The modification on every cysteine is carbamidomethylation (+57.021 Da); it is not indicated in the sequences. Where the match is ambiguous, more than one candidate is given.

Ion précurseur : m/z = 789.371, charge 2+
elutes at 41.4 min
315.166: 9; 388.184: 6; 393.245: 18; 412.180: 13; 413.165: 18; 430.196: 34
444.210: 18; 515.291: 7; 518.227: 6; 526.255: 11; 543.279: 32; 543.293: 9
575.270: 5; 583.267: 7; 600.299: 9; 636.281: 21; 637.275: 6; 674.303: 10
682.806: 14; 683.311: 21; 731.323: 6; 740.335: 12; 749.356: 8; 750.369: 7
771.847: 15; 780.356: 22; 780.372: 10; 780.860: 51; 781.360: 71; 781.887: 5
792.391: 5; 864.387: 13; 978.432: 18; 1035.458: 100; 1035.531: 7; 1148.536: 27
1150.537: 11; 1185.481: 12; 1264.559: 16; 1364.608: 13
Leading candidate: VNTDLGNDLY[+79.9663]FVK
P(correct): 0.98
Also possible: none found
PTMs: phosphorylation on Y10
Monoisotopic mass: 1576.7174 Da
Protein match: RNA polymerase-associated protein LEO1 (LEO1, Q8WVC0)
Residues: 365-377
Organism: Homo sapiens
Precursor neutral mass: 1576.727 Da
Stretches of unproven order: V1-N2, F11-K13
Peaks accounted for: b3 = 315.166; y3 = 393.245; b4-H2O = 412.180; b4-NH3 = 413.165; b4 = 430.196; internal-NTDL = 444.210; y8++ = 518.227; b5-NH3 = 526.255; b5 = 543.279; b6-NH3 = 583.267; b6 = 600.299; y4 = 636.281; y11-NH3++ = 674.303; y11++ = 682.806; y11++ isotope = 683.311; y12-NH3++ = 731.323; y5 = 749.356; prec-H2O++ = 780.356; prec-NH3++ = 780.860; prec-NH3++ isotope = 781.360; y6 = 864.387; y7 = 978.432; y8 = 1035.458; y9 = 1148.536; b10 = 1185.481; y11 = 1364.608

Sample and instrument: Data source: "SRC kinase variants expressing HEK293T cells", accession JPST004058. The material is from Homo sapiens. Conditions of this sample: strain: HEK293T; material: cell lysate; extract: TiO2 phosphopeptide enrichment. Digestion of the proteins employed trypsin.